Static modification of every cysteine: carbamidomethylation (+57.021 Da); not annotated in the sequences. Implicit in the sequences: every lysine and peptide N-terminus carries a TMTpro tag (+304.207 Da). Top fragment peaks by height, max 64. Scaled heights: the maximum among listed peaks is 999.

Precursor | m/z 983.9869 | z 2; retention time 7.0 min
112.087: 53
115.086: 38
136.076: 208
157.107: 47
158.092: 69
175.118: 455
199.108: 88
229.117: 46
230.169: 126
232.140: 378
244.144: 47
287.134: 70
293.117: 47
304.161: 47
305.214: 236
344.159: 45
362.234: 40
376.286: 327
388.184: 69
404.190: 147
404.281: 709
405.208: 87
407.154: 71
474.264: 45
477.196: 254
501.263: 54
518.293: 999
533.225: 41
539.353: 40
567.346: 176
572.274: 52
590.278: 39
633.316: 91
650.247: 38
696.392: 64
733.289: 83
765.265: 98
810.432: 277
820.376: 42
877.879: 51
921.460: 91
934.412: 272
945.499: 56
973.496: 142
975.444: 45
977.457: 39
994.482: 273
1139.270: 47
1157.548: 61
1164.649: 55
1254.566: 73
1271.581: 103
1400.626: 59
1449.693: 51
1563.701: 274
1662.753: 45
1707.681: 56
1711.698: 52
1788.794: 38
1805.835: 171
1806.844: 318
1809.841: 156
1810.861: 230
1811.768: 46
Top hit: VYENYPTYDLTER
Chance of being right: 99%
Molecular formula: C83[13C]7H132N18[15N]2O29; Bonds covered: 10 of 12; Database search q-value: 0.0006; Source protein: Protein DEK (DEK, P35659); Residues: 350-362; Precursor neutral mass: 1965.959 Da
Interpreted peaks: 112.087 (imm(R-NH3)), 136.076 (imm(Y)), 157.107 (y1-H2O), 158.092 (y1-NH3), 175.118 (y1), 199.108 (int. PT), 229.117 (int. DL), 287.134 (y2-NH3), 304.161 (y2), 305.214 (tag ion), 376.286 (a1), 388.184 (y3-NH3), 404.281 (b1), 405.208 (y3), 407.154 (int. YEN), 477.196 (int. PTYD), 501.263 (y4-NH3), 518.293 (y4), 539.353 (a2), 567.346 (b2), 590.278 (int. PTYDL), 633.316 (y5), 696.392 (b3), 810.432 (b4), 945.499 (a5), 973.496 (b5), 977.457 (y8-NH3), 994.482 (y8), 1157.548 (y9), 1254.566 (y10-NH3), 1271.581 (y10), 1400.626 (y11), 1449.693 (b9), 1563.701 (y12)

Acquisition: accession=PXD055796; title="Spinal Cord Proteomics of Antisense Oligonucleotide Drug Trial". Organism(s): Homo sapiens. Conditions of this sample: run type: fraction series; material: spinal cord tissue; extract: high-pH reversed-phase peptide fraction; fraction: 55. Enzyme: trypsin. Instrument and fragmentation method: Orbitrap Astral, HCD.